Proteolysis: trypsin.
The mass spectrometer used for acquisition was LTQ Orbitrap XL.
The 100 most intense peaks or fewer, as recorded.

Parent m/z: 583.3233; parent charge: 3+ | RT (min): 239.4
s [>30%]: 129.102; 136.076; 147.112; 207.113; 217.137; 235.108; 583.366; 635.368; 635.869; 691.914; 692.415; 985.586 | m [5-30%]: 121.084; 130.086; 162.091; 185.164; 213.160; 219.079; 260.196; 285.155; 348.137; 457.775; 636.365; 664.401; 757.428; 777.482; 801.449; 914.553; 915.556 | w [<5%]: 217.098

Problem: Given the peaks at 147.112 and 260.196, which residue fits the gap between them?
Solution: Delta = 113.084; match: leucine or isoleucine (L/I) (residue mass 113.084).

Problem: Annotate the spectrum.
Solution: y1 +K = 147.112, y2 +L = 260.196, y6 = 664.401, y7 +L = 777.482, y8 +H = 914.553, y8²⁺ = 457.775, y9 +A = 985.586, y12²⁺ +GNL = 635.368, y13²⁺ +I = 691.914, y14²⁺ +M = 757.428, b2 +FS = 235.108, y1-H2O = 129.102, y1-NH3 = 130.086, b2-H2O = 217.098, b3-H2O = 348.137, a2 = 207.113, internal-SM = 219.079, internal-IGN = 285.155, immonium Y = 136.076, y12²⁺ iso1 = 635.869, y13²⁺ iso1 = 692.415, y8 iso1 = 915.556

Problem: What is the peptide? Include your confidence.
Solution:
1) FSMIGNLAHLGLAYLK 99%

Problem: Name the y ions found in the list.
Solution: y1, y2, y6, y7, y8, y9, y12, y13 and y14.

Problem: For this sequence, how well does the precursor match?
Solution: m/z (calc) = 583.3236; error = -0.6 ppm.

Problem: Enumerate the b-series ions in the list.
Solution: b2.

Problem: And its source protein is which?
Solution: GGDEF domain protein (PP_0165, Q88RG5), residues 566 to 581.